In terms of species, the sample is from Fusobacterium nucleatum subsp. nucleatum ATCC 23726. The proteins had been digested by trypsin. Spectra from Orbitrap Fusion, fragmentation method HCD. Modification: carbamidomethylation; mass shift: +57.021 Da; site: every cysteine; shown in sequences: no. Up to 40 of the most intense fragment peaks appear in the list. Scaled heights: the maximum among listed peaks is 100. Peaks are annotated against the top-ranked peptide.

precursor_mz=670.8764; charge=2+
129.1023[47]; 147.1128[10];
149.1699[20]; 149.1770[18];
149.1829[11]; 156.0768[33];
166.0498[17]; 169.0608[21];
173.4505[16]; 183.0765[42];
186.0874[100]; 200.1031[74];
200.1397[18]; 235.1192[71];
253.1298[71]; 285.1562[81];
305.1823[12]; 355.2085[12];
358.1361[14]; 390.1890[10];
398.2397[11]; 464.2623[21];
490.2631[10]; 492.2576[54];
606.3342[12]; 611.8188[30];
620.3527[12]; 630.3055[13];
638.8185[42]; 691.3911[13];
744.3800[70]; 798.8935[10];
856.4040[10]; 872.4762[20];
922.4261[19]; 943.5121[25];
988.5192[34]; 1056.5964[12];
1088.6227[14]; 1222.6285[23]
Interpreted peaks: 156.0768 -> y1 | 253.1298 -> y2 | 390.1890 -> y3 | 744.3800 -> y7 | 872.4762 -> y8 | 943.5121 -> y9 | 1056.5964 -> y10 | 186.0874 -> b2 | 285.1562 -> b3 | 398.2397 -> b4 | 1088.6227 -> b11 | 235.1192 -> y2-H2O | 169.0608 -> b2-NH3 | 200.1397 -> internal-AK | 492.2576 -> internal-PGSIH
Peptide: GQVLAKPGSIHPH
Confidence: almost certain
Formula: C60H97N19O16 | Matched intensity: 53% | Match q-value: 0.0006 | From protein: Elongation factor Tu (tuf, Q8R603) | Organism: Fusobacterium nucleatum | Precursor neutral mass: 1339.738 Da | Cleavage: one end was not made by the enzyme | Order taken from the database: G1-Q2, P7-I10